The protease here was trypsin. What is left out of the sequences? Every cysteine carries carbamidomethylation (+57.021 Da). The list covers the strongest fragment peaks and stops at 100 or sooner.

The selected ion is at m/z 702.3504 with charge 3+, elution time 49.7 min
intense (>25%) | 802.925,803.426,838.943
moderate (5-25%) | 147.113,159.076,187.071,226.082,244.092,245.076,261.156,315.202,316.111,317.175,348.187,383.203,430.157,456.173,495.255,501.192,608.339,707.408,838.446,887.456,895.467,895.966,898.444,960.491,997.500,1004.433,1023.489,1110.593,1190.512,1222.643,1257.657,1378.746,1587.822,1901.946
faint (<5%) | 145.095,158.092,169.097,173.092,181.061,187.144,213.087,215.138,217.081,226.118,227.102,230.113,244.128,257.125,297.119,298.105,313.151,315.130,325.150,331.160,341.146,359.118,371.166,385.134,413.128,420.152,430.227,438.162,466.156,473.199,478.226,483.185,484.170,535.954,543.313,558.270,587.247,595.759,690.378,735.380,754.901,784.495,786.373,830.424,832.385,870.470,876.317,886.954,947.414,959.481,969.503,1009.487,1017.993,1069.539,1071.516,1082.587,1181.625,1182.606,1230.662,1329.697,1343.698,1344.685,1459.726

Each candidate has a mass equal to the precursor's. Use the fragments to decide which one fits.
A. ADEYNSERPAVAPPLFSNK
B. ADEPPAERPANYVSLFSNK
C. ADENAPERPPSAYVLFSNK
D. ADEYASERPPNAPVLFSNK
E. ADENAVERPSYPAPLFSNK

C, namely ADENAPERPPSAYVLFSNK.

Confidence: high
Peak labels: 147.113 is y1 | 261.156 is y2 | 348.187 is y3 | 495.255 is y4 | 608.339 is y5 | 707.408 is y6 | 870.470 is y7 | 1222.643 is y11 | 1378.746 is y12 | 802.925 is y14++ | 838.446 is y15++ | 895.467 is y16++ | 187.071 is b2 | 316.111 is b3 | 430.157 is b4 | 501.192 is b5 | 244.128 is y2-NH3 | 331.160 is y3-NH3 | 478.226 is y4-NH3 | 690.378 is y6-NH3 | 1587.822 is y14-NH3 | 886.954 is y16-NH3++ | 1901.946 is y17-NH3 | 298.105 is b3-H2O | 413.128 is b4-NH3 | 483.185 is b5-H2O | 484.170 is b5-NH3 | 159.076 is a2 | 473.199 is a5 | 297.119 is internal ENA-H2O | 315.130 is internal ENA | 359.118 is internal DEN | 383.203 is internal PER
Probably co-isolated: LTWGDCEIDPAK/2 at m/z 702.83, with 215.138 is b2 | 315.202 is y3 | 430.227 is y4 | 543.313 is y5 | 832.385 is y7 | 947.414 is y8 | 1004.433 is y9 | 1190.512 is y10